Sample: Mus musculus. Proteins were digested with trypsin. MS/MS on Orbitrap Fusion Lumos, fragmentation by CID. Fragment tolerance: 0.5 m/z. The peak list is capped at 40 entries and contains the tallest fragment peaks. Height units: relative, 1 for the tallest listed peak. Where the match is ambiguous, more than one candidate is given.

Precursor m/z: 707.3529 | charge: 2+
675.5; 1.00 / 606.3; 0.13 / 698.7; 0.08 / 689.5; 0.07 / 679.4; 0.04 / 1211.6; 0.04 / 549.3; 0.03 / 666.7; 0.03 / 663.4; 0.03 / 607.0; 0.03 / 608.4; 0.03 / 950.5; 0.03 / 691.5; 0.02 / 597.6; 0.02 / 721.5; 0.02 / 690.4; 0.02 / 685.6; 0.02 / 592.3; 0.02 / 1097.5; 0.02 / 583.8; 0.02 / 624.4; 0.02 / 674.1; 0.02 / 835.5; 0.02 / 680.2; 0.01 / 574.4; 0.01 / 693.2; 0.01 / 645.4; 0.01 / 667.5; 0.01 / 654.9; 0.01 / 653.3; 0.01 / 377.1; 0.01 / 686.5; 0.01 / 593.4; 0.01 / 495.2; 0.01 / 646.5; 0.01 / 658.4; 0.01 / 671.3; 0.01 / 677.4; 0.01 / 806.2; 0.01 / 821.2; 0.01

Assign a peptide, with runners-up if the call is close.
[TMT6plex]-QHILNDM[Oxidation]NPS
Estimated probability: 99%

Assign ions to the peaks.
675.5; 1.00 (unassigned) / 606.3; 0.13 (b8++) / 698.7; 0.08 (unassigned) / 689.5; 0.07 (unassigned) / 679.4; 0.04 (unassigned) / 1211.6; 0.04 (b8) / 549.3; 0.03 (b7++) / 666.7; 0.03 (unassigned) / 663.4; 0.03 (unassigned) / 607.0; 0.03 (unassigned) / 608.4; 0.03 (b3) / 950.5; 0.03 (b6) / 691.5; 0.02 (unassigned) / 597.6; 0.02 (unassigned) / 721.5; 0.02 (b4) / 690.4; 0.02 (unassigned) / 685.6; 0.02 (unassigned) / 592.3; 0.02 (unassigned) / 1097.5; 0.02 (b7) / 583.8; 0.02 (unassigned) / 624.4; 0.02 (unassigned) / 674.1; 0.02 (unassigned) / 835.5; 0.02 (b5) / 680.2; 0.01 (unassigned) / 574.4; 0.01 (unassigned) / 693.2; 0.01 (unassigned) / 645.4; 0.01 (unassigned) / 667.5; 0.01 (unassigned) / 654.9; 0.01 (unassigned) / 653.3; 0.01 (unassigned) / 377.1; 0.01 (unassigned) / 686.5; 0.01 (unassigned) / 593.4; 0.01 (unassigned) / 495.2; 0.01 (unassigned) / 646.5; 0.01 (unassigned) / 658.4; 0.01 (unassigned) / 671.3; 0.01 (unassigned) / 677.4; 0.01 (unassigned) / 806.2; 0.01 (unassigned) / 821.2; 0.01 (unassigned)

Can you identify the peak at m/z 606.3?
m/z: 606.3 | Ion: b8++ | Description: the first 8 residues (QHILNDMN), charge 2+

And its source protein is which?
Protein NDRG1 (Ndrg1, Q62433), residues 213 to 222.

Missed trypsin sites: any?
The peptide contains none.